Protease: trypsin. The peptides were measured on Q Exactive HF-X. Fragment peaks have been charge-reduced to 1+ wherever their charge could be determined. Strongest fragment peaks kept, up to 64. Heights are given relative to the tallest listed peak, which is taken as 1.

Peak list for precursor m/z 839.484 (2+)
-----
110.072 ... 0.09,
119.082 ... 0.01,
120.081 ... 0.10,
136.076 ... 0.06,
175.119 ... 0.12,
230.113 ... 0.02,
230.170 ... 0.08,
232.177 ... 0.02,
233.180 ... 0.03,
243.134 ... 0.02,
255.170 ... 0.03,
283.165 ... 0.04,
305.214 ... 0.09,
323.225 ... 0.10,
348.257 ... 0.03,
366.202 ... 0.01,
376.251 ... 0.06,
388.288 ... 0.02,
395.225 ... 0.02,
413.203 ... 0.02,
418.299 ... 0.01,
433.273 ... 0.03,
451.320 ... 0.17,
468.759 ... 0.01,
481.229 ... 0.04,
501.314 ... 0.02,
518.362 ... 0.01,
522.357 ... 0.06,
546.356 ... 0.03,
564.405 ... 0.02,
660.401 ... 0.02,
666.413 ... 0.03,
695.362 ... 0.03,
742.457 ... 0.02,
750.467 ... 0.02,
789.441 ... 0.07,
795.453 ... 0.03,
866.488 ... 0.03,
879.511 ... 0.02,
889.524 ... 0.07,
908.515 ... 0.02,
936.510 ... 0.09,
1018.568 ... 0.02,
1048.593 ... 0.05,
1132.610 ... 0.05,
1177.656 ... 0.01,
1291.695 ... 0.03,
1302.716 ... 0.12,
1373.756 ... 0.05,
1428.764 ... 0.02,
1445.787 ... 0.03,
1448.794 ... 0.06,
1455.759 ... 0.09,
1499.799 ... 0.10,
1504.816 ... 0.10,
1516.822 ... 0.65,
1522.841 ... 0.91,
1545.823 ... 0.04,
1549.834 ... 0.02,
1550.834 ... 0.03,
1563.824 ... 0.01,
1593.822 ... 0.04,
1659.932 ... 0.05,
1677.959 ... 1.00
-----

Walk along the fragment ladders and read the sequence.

The precursor has m/z 839.484 and charge 2+, which gives a neutral mass of 1676.953 Da.

y ladder, read from the C-terminal end, beginning with water plus a proton (19.018):
y1 175.119: +156.101 = R
y ion 501.314: +326.195 = an open gap
y ion 742.457: +241.143 = a gap that could be L/I + Q
y ion 889.524: +147.067 = F
y ion 1018.568: +129.044 = E
y ion 1132.610: +114.042 = N
y ion 1302.716: +170.106 = a gap that could be A + V, or G + L/I
Gap from the last y ion to MH+: 375.24 = A with the terminal +304.21

The b series is read from the N-terminus and starts from a proton (1.007):
b1 376.251: +375.244 = A with the terminal +304.21
b2 433.273: +57.022 = G
b3 546.356: +113.083 = L/I
b4 660.401: +114.045 = N
b5 789.441: +129.040 = E
b6 936.510: +147.069 = F
b8 1177.656: +241.146 = a gap that could be L/I + Q
b9 1291.695: +114.039 = N
From the final b ion to the full peptide (MH+, water subtracted): 368.26 = an open gap

Across the two ladders, b 1291.695 to the complement of y 175.119: 212.15 = a gap that could be L/I + V

Reading, N- to C-terminus: (+304.21)-AGLNEF<gap 241.146>N<gap 212.15>R (unresolved stretches are given as masses). Each L may be isoleucine.

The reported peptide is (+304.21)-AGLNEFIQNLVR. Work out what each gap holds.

241.146 Da is IQ, whose residues add up to 241.143.
212.15 Da is LV, whose residues add up to 212.152.
Total: 1676.953 Da calculated, 1676.953 Da from the precursor.

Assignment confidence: secure
Peak identities: 175.12 y1; 501.31 y4; 742.46 y6; 889.52 y7; 1018.57 y8; 1132.61 y9; 1302.72 y11; 376.25 b1; 433.27 b2; 546.36 b3; 660.40 b4; 789.44 b5; 936.51 b6; 1177.66 b8; 1291.70 b9; 348.26 a1; 518.36 a3; 908.52 a6; 1677.96 parent; 120.08 imm F; 305.21 tag ion